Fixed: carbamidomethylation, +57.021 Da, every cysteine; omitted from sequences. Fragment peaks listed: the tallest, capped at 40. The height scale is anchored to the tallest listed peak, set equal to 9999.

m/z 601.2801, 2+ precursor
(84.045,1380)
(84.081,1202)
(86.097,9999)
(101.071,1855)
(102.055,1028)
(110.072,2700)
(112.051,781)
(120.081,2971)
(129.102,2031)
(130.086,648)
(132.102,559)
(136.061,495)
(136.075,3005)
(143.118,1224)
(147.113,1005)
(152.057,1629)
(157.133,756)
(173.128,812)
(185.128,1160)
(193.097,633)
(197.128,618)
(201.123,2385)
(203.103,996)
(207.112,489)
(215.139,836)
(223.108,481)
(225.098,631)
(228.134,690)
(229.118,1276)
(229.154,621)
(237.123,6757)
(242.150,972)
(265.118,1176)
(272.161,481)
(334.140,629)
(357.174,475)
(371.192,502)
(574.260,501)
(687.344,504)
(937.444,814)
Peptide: TYSYLFSHPS 0.65
Neutral mass: 1200.546 Da
Interpreted peaks: [(86.097, "Imm-L/I"), (110.072, "Imm-H"), (120.081, "Imm-F"), (136.075, "Imm-Y"), (203.103, "y2"), (225.098, "int. SH"), (237.123, "a2"), (265.118, "b2"), (334.140, "b3-H2O"), (574.260, "y5"), (687.344, "y6"), (937.444, "y8")]

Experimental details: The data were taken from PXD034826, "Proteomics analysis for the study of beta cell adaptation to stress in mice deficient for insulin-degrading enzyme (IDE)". Sample species: Mus musculus. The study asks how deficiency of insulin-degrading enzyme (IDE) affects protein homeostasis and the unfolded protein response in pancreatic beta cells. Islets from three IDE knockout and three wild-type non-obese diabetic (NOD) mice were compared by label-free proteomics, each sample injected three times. Proteins were subjected to digestion with trypsin. The mass spectrometer used for acquisition was timsTOF. Fragment peaks have been charge-reduced to 1+ wherever their charge could be determined.